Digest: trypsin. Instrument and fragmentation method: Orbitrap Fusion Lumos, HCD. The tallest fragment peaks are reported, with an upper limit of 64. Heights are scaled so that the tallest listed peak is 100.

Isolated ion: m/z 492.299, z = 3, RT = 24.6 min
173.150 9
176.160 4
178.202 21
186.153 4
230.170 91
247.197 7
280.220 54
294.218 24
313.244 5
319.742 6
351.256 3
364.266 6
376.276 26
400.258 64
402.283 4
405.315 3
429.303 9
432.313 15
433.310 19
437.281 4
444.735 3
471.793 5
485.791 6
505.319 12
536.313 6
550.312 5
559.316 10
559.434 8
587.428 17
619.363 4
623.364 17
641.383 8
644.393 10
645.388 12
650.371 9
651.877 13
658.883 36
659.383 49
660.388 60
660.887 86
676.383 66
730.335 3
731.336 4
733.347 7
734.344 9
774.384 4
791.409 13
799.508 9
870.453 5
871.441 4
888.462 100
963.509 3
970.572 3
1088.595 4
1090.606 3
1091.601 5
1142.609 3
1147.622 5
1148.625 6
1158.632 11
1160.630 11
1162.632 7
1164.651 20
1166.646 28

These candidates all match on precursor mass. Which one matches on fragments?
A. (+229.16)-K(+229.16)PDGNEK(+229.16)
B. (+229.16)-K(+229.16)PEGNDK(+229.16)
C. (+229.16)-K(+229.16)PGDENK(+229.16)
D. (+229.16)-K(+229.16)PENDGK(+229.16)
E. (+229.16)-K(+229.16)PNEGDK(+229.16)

A. The counts of b and y ions that match are 14 for A, 7 for B, 8 for C, 7 for D and 7 for E.

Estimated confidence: firm
Interpreted peaks: {"230.170": "intact tag", "294.218": "b1^2", "376.276": "y1", "400.258": "b3^2", "444.735": "y6^2", "485.791": "b5^2", "505.319": "y2", "550.312": "b6^2", "559.434": "a1", "587.428": "b1", "619.363": "y3", "676.383": "y4", "774.384": "y5-NH3", "791.409": "y5", "799.508": "b3", "870.453": "y6-H2O", "871.441": "y6-NH3", "888.462": "y6", "970.572": "b5"}